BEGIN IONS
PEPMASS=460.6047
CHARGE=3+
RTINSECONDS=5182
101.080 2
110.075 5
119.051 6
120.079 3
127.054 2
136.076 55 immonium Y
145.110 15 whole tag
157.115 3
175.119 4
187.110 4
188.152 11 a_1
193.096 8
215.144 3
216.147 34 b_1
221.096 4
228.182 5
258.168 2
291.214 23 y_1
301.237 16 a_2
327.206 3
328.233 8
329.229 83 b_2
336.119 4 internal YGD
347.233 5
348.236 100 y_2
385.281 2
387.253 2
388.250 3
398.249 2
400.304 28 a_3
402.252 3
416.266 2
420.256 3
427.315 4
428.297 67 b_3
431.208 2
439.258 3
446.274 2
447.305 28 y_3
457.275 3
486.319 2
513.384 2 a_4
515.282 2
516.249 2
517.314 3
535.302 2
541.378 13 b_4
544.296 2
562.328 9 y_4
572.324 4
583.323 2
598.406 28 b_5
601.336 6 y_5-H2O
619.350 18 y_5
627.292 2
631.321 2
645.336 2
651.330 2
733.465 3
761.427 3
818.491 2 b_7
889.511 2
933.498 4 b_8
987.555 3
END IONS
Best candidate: [iTRAQ4plex]-ALVLGYGDVGK[iTRAQ4plex]
Assignment confidence: almost certain
Elemental formula: C58[13C]6H106N14[15N]2O17
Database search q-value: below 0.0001
Measured neutral mass: 1378.792 Da
Order not shown by the fragments: none

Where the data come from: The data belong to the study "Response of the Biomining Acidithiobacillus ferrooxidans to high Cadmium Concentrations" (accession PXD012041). Material from Acidithiobacillus ferrooxidans ATCC 53993 was analysed. Conditions of this sample: strain: ATCC 53993; material: cells; itraq mix: control (114), adapted to 100 mM CdSO4 (115), 60 min shock in 75 mM CdSO4 (116). The peptides result from digestion with trypsin. Analysis was carried out on TripleTOF 5600.